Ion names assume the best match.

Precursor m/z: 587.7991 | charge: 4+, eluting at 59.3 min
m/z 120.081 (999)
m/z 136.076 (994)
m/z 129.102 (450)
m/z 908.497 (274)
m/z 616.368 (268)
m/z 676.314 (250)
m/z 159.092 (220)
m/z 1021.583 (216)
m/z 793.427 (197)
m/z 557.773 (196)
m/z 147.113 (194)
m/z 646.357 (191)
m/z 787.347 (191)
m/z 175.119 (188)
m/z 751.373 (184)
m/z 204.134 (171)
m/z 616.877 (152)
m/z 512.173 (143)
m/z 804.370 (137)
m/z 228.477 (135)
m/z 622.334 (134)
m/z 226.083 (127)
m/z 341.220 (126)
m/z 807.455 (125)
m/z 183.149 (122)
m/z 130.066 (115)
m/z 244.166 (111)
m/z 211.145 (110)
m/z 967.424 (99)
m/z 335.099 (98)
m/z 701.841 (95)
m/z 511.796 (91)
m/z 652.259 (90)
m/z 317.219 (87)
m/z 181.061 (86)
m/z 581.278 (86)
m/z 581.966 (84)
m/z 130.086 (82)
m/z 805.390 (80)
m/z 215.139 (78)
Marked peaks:
- 175.119: y1+
- 622.334: y5+
- 751.373: y6+
- 557.773: b9++
- 120.081: Imm-F
Best hit: QRTHFTSQQLQELEATFQR
Probability correct: 60%
Measured neutral mass: 2347.167 Da
Likely also present: KFLQEFYQDDELGK (3+, m/z 587.29): y1+ 147.113, y2+ 204.134, y3+ 317.219, b5+ 646.357, y6+ 676.314, b6+ 793.427, y7+ 804.370

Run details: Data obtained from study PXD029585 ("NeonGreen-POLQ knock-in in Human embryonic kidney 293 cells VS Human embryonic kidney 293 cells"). Sample organism: Homo sapiens. The protease here was trypsin. The instrument was Orbitrap Exploris 480, and the fragmentation method was HCD.